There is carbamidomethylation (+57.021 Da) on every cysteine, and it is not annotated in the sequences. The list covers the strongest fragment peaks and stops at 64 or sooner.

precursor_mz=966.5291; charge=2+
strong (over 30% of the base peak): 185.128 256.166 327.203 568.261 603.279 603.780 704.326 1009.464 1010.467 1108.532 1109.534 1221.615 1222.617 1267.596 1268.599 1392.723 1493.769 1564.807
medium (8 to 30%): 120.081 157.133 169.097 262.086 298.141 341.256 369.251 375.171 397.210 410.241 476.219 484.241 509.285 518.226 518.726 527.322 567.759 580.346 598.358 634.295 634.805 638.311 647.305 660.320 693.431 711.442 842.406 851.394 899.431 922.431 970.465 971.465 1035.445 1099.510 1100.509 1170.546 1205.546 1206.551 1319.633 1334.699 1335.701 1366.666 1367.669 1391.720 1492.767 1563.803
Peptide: IAALATGLLVSAFGYSSYK
Assignment confidence: 0.99
PTMs: none | Molecular formula: C91H142N20O26 | Calculated monoisotopic mass: 1931.0404 Da | Intensity explained: 40% | Cleavages seen: 15 of 18 | Taxon: Toxoplasma gondii
Annotation:
immonium F: 120.081
a2+: 157.133
b2+: 185.128
b3+: 256.166
internal AALA: 327.203
a4+: 341.256
b4+: 369.251
y3+: 397.210
y4+: 484.241
b7-H2O+: 580.346
b7+: 598.358
y5+: 647.305
b8-H2O+: 693.431
y6+: 704.326
b8+: 711.442
y7+: 851.394
y8+: 922.431
y9+: 1009.464
y9+ 13C: 1010.467
y10+: 1108.532
y11+: 1221.615
y12+: 1334.699
y13+: 1391.720
y14+: 1492.767
y15+: 1563.803
Probable co-eluting peptide: NM(+15.99)ITGTSQADVALLVVPAEAGGFEGAFSK, charge 3, m/z 966.15; its peaks: b2+ 262.086, b3+ 375.171, b4+ 476.219, y6+ 638.311, y8+ 842.406, y9+ 899.431, y10+ 970.465, b10+ 1035.445, y11+ 1099.510, y12+ 1170.546, b12+ 1205.546, y13+ 1267.596, y14+ 1366.666

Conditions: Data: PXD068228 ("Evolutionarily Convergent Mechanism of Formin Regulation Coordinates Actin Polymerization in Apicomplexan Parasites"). This sample is of Toxoplasma gondii ME49 origin. Recorded for this sample: strain: ME49; extract: in-gel tryptic digest. Protein cleavage by trypsin. Spectrometer: Orbitrap Eclipse.